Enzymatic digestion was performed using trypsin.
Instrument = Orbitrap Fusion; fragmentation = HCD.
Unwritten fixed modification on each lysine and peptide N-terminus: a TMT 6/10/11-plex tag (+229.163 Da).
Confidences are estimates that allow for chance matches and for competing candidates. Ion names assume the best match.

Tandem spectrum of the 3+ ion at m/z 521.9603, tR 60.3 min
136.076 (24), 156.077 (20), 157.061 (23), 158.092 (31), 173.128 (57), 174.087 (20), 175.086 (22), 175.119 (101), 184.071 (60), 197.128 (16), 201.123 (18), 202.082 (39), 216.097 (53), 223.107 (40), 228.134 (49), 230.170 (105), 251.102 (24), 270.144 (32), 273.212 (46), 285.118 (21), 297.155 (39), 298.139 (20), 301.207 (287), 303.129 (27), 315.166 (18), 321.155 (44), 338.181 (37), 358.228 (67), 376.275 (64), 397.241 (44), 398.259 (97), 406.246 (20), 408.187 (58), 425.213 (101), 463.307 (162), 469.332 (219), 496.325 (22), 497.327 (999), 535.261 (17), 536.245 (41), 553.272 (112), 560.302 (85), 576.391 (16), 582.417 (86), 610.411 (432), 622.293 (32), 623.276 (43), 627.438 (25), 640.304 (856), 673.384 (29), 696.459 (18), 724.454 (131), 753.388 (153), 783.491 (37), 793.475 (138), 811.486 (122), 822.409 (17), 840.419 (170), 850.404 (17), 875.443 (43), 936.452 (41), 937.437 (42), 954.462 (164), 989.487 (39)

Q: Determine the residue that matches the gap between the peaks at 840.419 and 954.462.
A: That is a gap of 114.043, so it matches asparagine (N) (residue mass 114.043).

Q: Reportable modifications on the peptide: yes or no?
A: No, none to report.

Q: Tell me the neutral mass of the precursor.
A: Computed: 1562.859 Da. Method: (m/z − 1.00728) × 3.

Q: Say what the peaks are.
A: 175.119 = y1, 338.181 = y2, 425.213 = y3, 553.272 = y4, 640.304 = y5, 753.388 = y6, 840.419 = y7, 954.462 = y8, 301.207 = b1, 398.259 = b2, 497.327 = b3, 610.411 = b4, 724.454 = b5, 811.486 = b6, 158.092 = y1-17, 321.155 = y2-17, 408.187 = y3-17, 535.261 = y4-18, 536.245 = y4-17, 622.293 = y5-18, 623.276 = y5-17, 822.409 = y7-18, 936.452 = y8-18, 937.437 = y8-17, 793.475 = b6-18, 273.212 = a1, 469.332 = a3, 582.417 = a4, 696.459 = a5, 783.491 = a6, 173.128 = internal SI-28, 174.087 = internal NS-28, 184.071 = internal NS-18, 197.128 = internal PV, 201.123 = internal SI, 202.082 = internal NS, 216.097 = internal SQ, 223.107 = internal SY-28, 228.134 = internal IN, 251.102 = internal SY, 285.118 = internal SQS-18, 297.155 = internal INS-18, 303.129 = internal SQS, 315.166 = internal INS, 136.076 = imm Y, 230.170 = intact tag

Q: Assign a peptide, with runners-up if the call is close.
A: APVINSISQSYR [confident]

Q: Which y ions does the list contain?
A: y1, y2, y3, y4, y5, y6, y7 and y8.

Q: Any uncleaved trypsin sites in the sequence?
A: No site was missed.

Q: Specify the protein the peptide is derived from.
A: Glutactin (Glt, P33438), residues 460 to 471.

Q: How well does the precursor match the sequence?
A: Theoretical m/z 521.9613; mass error -1.8 ppm.